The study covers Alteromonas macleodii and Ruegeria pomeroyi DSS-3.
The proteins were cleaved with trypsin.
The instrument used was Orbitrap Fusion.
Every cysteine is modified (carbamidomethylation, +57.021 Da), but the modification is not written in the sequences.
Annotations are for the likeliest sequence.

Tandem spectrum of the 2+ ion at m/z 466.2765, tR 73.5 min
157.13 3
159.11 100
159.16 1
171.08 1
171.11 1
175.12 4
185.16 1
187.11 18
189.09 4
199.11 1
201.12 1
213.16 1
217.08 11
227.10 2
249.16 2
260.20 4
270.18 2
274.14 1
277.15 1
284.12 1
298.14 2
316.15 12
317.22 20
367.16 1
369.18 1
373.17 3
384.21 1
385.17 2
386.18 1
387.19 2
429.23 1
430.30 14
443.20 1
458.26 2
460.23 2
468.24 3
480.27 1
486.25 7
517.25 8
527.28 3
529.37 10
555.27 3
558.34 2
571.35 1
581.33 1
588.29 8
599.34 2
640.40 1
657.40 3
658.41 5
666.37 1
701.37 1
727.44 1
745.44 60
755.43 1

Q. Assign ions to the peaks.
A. 260.20: y2; 317.22: y3; 430.30: y4; 529.37: y5; 658.41: y6; 745.44: y7; 187.11: b2; 274.14: b3; 640.40: y6-H2O; 727.44: y7-H2O; 385.17: b4-H2O; 159.11: a2; 171.11: internal-IG; 185.16: internal-VI-CO; 189.09: internal-SE-CO; 213.16: internal-VI; 217.08: internal-SE; 270.18: internal-VIG; 298.14: internal-VSE-H2O; 316.15: internal-VSE; 429.23: internal-SEVI

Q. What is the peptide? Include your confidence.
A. SVSEVIGLK
Reliability: 99%

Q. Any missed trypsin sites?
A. The peptide contains none.

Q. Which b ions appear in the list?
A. b2 and b3.

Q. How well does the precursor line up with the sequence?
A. The mass error is -0.2 ppm, as the calculated m/z is 466.2766.